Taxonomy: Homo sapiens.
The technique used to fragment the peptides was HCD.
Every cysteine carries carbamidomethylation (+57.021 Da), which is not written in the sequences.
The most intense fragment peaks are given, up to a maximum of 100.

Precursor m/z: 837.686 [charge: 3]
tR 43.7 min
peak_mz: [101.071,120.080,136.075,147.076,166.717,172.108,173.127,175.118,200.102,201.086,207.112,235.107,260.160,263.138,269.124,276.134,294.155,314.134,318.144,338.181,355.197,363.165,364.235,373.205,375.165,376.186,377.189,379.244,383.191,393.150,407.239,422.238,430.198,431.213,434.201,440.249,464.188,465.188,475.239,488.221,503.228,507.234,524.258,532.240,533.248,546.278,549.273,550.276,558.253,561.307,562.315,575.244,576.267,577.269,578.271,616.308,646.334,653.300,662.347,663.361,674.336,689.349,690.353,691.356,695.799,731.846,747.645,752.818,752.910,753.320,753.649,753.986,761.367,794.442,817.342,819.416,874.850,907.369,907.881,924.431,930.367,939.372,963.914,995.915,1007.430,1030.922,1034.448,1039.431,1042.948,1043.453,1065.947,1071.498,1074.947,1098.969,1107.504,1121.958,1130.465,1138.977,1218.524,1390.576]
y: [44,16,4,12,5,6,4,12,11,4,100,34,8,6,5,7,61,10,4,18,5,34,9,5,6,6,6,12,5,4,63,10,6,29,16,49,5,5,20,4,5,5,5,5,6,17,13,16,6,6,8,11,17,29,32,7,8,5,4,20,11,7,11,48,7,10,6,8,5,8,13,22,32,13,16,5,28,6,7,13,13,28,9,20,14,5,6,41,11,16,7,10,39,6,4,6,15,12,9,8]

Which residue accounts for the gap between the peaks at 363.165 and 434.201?
They sit 71.036 apart, and that matches alanine (A) (residue mass 71.037).

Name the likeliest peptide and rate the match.
SFQASLEDENGDM[Oxidation]FYSQAHYR
Confidence in the match: 0.99

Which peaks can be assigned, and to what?
* 175.118 = y1
* 338.181 = y2
* 475.239 = y3
* 546.278 = y4
* 674.336 = y5
* 761.367 = y6
* 924.431 = y7
* 1071.498 = y8
* 1218.524 = y9
* 1390.576 = y11
* 695.799 = y11++
* 752.818 = y12++
* 817.342 = y13++
* 874.850 = y14++
* 939.372 = y15++
* 995.915 = y16++
* 1039.431 = y17++
* 1074.947 = y18++
* 1138.977 = y19++
* 235.107 = b2
* 363.165 = b3
* 434.201 = b4
* 1007.430 = b9
* 907.369 = y15-CH4SO++
* 930.367 = y15-H2O++
* 963.914 = y16-CH4SO++
* 1030.922 = y17-NH3++
* 1042.948 = y18-CH4SO++
* 1065.947 = y18-H2O++
* 1130.465 = y19-NH3++
* 503.228 = b5-H2O
* 616.308 = b6-H2O
* 207.112 = a2
* 172.108 = internal-QA-CO
* 200.102 = internal-QA
* 276.134 = internal-FQ
* 101.071 = imm(Q)
* 120.080 = imm(F)
* 136.075 = imm(Y)
* 753.320 = y12++ isotope
* 1043.453 = y18-CH4SO++ isotope